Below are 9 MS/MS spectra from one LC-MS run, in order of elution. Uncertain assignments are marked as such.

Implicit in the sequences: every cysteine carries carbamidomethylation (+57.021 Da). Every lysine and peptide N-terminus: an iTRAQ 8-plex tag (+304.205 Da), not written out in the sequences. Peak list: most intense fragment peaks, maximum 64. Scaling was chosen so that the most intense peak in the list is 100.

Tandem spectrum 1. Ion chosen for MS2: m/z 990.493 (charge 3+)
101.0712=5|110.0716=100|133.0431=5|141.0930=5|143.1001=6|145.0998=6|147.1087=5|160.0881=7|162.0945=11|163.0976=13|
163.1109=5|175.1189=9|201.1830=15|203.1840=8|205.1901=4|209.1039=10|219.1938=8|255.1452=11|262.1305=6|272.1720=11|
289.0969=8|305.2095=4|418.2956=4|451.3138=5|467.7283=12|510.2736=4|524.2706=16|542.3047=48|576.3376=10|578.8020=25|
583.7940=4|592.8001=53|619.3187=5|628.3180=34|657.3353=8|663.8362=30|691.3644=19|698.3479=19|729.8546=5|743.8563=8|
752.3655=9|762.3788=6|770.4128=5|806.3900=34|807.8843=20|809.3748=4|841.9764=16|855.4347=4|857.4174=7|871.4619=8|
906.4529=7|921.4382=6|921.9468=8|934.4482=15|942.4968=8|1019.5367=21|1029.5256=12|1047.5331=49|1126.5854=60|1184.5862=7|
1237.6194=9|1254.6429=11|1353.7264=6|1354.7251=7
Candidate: RDDDGALHAACQVQPSATLDAAQPR with an M+2 precursor
How sure: 99%
Matched intensity: 78%; Protein: Extracellular superoxide dismutase [Cu-Zn] (SOD3, P08294); Location: 53-77
Peak labels: immonium Q = 101.07 | immonium H = 110.07 | immonium C(cam) = 133.04 | y1 = 175.12 | HA internal = 209.10 | y2-NH3 = 255.15 | y2 = 272.17 | CQ internal = 289.10 | intact tag = 305.21 | b6 2+ = 467.73 | b7 2+ = 524.27 | y5 = 542.30 | b2 = 576.34 | b8-H2O 2+ = 583.79 | b8 2+ = 592.80 | b9-H2O 2+ = 619.32 | b9 2+ = 628.32 | y6 = 657.34 | b10 2+ = 663.84 | b3 = 691.36 | b11 2+ = 743.86 | y7 = 770.41 | b4 = 806.39 | b12 2+ = 807.88 | b13 2+ = 857.42 | y8 = 871.46 | a6 = 906.45 | b14 2+ = 921.44 | b14 2+ M+1 = 921.95 | b6 = 934.45 | y9 = 942.50 | a7 = 1019.54 | y10 = 1029.53 | b7 = 1047.53 | y11 = 1126.59 | b8 = 1184.59 | b9-H2O = 1237.62 | y12 = 1254.64 | y13 = 1353.73 | y13 M+1 = 1354.73

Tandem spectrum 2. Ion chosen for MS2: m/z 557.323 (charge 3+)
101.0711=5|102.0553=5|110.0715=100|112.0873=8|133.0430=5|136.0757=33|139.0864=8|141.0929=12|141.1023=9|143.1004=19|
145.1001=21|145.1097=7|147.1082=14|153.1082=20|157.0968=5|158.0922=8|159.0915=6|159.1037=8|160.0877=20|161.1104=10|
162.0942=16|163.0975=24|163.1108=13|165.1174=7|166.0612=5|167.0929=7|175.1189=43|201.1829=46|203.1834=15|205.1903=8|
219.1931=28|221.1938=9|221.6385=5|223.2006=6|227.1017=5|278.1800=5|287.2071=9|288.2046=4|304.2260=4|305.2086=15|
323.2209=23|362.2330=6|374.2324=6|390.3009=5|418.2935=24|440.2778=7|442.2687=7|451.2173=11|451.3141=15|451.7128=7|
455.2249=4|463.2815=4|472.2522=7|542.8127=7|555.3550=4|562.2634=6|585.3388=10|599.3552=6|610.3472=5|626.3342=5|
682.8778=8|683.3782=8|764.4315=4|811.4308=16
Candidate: IHFRPELPAER with an M+1 precursor
How sure: 99%
Matched intensity: 32%; Protein: Amine oxidase [flavin-containing] A (MAOA, P21397); Location: 281-291
Peak labels: immonium E = 102.06 | immonium H = 110.07 | immonium R-NH3 = 112.09 | y1-NH3 = 158.09 | y1 = 175.12 | b2 2+ = 278.18 | a1 = 390.30 | b1 = 418.29 | y4-NH3 = 455.22 | y4 = 472.25 | b6 2+ = 542.81 | b2 = 555.36 | y5 = 585.34 | b7 2+ = 599.36 | y10 2+ = 626.33 | y7 = 811.43

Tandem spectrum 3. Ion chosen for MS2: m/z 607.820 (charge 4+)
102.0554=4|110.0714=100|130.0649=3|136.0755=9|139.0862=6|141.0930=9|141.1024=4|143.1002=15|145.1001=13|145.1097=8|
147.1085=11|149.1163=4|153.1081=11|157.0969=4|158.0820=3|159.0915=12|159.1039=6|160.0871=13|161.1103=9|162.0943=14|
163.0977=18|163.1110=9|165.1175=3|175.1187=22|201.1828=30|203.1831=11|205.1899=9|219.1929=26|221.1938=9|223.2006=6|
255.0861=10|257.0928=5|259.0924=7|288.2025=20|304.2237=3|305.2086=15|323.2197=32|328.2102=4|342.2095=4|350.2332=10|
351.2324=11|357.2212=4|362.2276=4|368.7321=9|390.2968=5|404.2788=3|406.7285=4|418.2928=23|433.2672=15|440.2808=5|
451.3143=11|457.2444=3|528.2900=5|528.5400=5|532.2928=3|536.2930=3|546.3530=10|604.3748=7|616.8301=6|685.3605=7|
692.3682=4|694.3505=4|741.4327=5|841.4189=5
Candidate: QLHEYETELEDERK with an M+1 precursor
How sure: 55%
Peak labels: immonium E = 102.06 | immonium H = 110.07 | immonium Y = 136.08 | intact tag = 305.21 | b3 2+ = 342.21 | y3 2+ = 368.73 | b4 2+ = 406.73 | b1 = 433.27 | y1 = 451.31 | b2 = 546.35

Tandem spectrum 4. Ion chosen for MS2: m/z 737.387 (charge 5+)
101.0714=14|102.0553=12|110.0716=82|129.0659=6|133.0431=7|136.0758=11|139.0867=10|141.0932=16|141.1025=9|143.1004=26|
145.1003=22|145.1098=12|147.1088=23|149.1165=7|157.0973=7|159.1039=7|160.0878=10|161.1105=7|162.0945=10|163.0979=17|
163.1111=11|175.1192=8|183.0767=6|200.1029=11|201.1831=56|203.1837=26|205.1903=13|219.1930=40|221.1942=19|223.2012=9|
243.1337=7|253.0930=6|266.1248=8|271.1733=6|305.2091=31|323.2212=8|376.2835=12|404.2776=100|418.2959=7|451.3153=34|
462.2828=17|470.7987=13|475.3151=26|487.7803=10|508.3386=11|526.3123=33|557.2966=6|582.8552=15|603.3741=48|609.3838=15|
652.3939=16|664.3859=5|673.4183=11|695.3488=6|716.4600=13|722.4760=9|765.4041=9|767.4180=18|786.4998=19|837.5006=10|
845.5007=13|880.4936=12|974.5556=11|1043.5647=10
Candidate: VAQLEAQCQEPCKDTVQIHDITGK with an M+2 precursor
How sure: 25%
Other contenders: VAQLEAQCQ(+0.98)EPCKDTVQIHDITGK with an M+1 precursor - 20%; VAQLEAQCQEPCKDTVQ(+0.98)IHDITGK with an M+1 precursor - 20%; VAQLEAQ(+0.98)CQEPCKDTVQIHDITGK with an M+1 precursor - 20%
The extra dalton could be deamidation or an isotope peak.
Protein: Fibrinogen gamma chain (FGG, P02679); Location: 154-177
Peak labels (first sequence): immonium Q = 101.07 | immonium E = 102.06 | immonium H = 110.07 | immonium C(cam) = 133.04 | intact tag = 305.21 | a1 = 376.28 | b1 = 404.28 | y1 = 451.32 | b2 = 475.32 | y6 2+ = 487.78 | y2 = 508.34 | b3 = 603.37 | y3 = 609.38 | b4 = 716.46 | y4 = 722.48 | y5 = 837.50 | b5 = 845.50 | y6 = 974.56

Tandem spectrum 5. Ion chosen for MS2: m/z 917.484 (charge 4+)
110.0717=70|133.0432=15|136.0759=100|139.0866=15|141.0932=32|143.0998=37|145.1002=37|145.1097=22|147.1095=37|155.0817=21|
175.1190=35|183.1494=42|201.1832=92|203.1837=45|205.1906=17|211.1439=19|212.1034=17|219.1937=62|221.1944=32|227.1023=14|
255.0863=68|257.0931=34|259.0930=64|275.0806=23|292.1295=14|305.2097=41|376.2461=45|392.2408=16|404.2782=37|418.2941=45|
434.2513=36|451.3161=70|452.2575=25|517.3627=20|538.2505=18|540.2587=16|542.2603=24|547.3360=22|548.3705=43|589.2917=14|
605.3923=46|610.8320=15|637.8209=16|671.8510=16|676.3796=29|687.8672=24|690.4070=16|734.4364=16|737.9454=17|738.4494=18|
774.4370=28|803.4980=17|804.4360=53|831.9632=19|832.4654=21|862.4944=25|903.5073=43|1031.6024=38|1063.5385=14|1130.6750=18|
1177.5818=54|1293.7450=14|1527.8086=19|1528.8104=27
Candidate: ELEQVCNPIISGLYQGAGGPGPGGFGAQ(+0.98)GPK with an M+2 precursor
How sure: 90%
Matched intensity: 33%; Protein: Heat shock 70 kDa protein 1A (HSPA1A, P0DMV8); Location: 598-628
Peak labels: immonium C(cam) = 133.04 | immonium Y = 136.08 | GGP internal = 212.10 | intact tag = 305.21 | b1 = 434.25 | y1 = 451.32 | b2 = 547.34 | y2 = 548.37 | y3 = 605.39 | y10 2+ = 610.83 | b3 = 676.38 | y12 2+ = 687.87 | y4 = 734.44 | b4 = 804.44 | y6 = 862.49 | b5 = 903.51 | b6 = 1063.54 | b7 = 1177.58

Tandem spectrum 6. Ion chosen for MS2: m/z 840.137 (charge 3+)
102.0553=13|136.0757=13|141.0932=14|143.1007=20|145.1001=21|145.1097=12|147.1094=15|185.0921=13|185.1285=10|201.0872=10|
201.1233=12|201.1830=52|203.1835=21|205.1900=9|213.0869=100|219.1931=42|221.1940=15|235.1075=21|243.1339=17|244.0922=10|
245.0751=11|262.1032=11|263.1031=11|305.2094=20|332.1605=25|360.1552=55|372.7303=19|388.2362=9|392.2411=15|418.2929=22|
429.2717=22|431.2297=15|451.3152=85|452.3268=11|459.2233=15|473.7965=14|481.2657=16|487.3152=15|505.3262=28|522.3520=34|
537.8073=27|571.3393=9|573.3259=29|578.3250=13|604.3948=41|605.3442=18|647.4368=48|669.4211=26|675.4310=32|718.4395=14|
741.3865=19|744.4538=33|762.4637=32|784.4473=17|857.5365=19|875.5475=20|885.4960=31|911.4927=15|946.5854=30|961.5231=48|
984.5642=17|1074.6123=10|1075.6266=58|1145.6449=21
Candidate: SLVASLAEPDFVVTDFAK with an M+1 precursor
How sure: 99%
Matched intensity: 45%; Protein: Ubiquitin-like modifier-activating enzyme 1 (UBA1, P22314); Location: 305-322
Peak labels: immonium E = 102.06 | intact tag = 305.21 | PDF internal = 360.16 | b1 = 392.24 | y1 = 451.32 | PDFV internal = 459.22 | b2-H2O = 487.32 | b2 = 505.33 | y2 = 522.35 | b3 = 604.39 | a4 = 647.44 | y3 = 669.42 | b4 = 675.43 | b5-H2O = 744.45 | b5 = 762.46 | y4 = 784.45 | b6-H2O = 857.54 | b6 = 875.55 | y5 = 885.50 | b7 = 946.59 | y6 = 984.56 | b8 = 1075.63

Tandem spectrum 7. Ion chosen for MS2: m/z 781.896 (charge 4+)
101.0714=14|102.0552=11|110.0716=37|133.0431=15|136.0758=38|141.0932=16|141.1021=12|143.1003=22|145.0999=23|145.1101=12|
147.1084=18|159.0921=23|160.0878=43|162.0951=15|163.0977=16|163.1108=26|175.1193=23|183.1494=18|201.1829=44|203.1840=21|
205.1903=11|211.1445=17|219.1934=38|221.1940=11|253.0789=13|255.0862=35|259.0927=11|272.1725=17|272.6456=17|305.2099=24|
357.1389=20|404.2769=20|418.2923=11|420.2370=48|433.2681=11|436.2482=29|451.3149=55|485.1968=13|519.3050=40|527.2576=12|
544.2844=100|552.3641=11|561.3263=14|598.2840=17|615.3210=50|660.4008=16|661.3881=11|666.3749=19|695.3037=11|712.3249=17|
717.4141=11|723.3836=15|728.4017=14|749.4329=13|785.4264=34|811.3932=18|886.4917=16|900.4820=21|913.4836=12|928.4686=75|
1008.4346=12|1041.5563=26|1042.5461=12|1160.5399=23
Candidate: DVFDFIPGSDQLNVISCQGLAPSQGR
How sure: 90%
Matched intensity: 41%; Protein: Collagen alpha-1(VI) chain (COL6A1, P12109); Location: 758-783
Peak labels: immonium Q = 101.07 | immonium C(cam) = 133.04 | y1 = 175.12 | y5 2+ = 272.65 | intact tag = 305.21 | PGSD internal = 357.14 | b1 = 420.24 | PGSDQ internal = 485.20 | b2 = 519.31 | y5-NH3 = 527.26 | y5 = 544.28 | PGSDQL internal = 598.28 | y6 = 615.32 | b3 = 666.37 | y7 = 728.40 | y8 = 785.43 | y9 = 913.48 | b5 = 928.47 | b6 = 1041.56 | y11 = 1160.54

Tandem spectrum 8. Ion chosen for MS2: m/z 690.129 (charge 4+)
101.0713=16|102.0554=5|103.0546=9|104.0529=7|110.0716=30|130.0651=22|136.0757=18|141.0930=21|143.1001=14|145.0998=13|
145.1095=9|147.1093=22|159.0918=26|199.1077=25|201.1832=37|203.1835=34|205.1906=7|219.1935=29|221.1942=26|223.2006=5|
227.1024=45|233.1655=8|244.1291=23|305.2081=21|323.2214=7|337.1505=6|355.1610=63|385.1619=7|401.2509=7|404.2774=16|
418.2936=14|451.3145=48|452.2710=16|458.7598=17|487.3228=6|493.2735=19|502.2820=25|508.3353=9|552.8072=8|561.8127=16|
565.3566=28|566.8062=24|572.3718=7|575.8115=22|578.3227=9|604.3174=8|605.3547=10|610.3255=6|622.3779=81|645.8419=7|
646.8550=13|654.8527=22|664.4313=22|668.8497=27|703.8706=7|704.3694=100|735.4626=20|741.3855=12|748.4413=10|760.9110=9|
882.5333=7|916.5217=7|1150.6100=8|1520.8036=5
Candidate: FLVHDSFWALPEQFLGNK with an M+1 precursor
How sure: 98%
Matched intensity: 59%; Protein: Basement membrane-specific heparan sulfate proteoglycan core protein (HSPG2, P98160); Location: 589-606
Peak labels: immonium Q = 101.07 | immonium E = 102.06 | immonium H = 110.07 | immonium W = 159.09 | PE-CO internal = 199.11 | PE internal = 227.10 | PEQ-H2O internal = 337.15 | PEQ internal = 355.16 | b4 2+ = 401.25 | y1 = 451.31 | b5 2+ = 458.76 | b6-H2O 2+ = 493.27 | b6 2+ = 502.28 | y7-NH3 2+ = 561.81 | b2 = 565.36 | b7-H2O 2+ = 566.81 | b7 2+ = 575.81 | y3-NH3 = 605.35 | y8-NH3 2+ = 610.33 | y3 = 622.38 | b3 = 664.43 | b8 2+ = 668.85 | b9 2+ = 704.37 | y4 = 735.46 | b10 2+ = 760.91 | y5 = 882.53 | b5 = 916.52 | b7 = 1150.61 | b10 = 1520.80

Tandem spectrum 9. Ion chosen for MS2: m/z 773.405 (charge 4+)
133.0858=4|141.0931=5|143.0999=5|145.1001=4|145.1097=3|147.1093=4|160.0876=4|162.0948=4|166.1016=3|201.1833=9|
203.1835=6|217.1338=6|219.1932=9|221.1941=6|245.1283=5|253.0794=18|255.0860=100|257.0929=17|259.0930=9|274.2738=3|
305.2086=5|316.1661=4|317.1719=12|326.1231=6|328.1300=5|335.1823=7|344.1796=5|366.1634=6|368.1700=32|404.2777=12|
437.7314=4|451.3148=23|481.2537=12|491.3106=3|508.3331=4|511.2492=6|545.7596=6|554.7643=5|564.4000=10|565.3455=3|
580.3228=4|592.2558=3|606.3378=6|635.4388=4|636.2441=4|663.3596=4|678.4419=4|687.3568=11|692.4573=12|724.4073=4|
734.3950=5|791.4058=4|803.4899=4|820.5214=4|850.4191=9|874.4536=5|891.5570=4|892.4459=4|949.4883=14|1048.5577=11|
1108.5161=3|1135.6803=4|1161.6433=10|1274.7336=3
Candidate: VSN(+0.98)GAGTM(+15.99)SVSLVADENPFAQGALK with an M+2 precursor
How sure: 90%
Matched intensity: 21%; Protein: Gelsolin (GSN, P06396); Location: 303-327
Peak labels: PFA internal = 316.17 | b1 = 404.28 | y1 = 451.31 | b2 = 491.31 | y2 = 564.40 | b3 = 606.34 | y3 = 635.44 | b4 = 663.36 | y4 = 692.46 | b5 = 734.40 | b6 = 791.41 | y5-NH3 = 803.49 | y5 = 820.52 | b7-H2O = 874.45 | y6 = 891.56 | b9-H2O = 1108.52 | y8 = 1135.68

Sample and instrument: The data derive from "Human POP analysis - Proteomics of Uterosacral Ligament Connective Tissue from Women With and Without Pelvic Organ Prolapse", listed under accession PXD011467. The sample was prepared from Homo sapiens. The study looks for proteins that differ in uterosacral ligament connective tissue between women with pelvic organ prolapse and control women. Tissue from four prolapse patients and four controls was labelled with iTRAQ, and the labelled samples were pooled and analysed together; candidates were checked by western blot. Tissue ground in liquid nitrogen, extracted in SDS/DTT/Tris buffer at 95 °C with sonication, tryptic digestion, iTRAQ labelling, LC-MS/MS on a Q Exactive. Recorded for this sample: material: uterosacral ligament connective tissue. Cleaved with trypsin. The spectra were recorded on Q Exactive.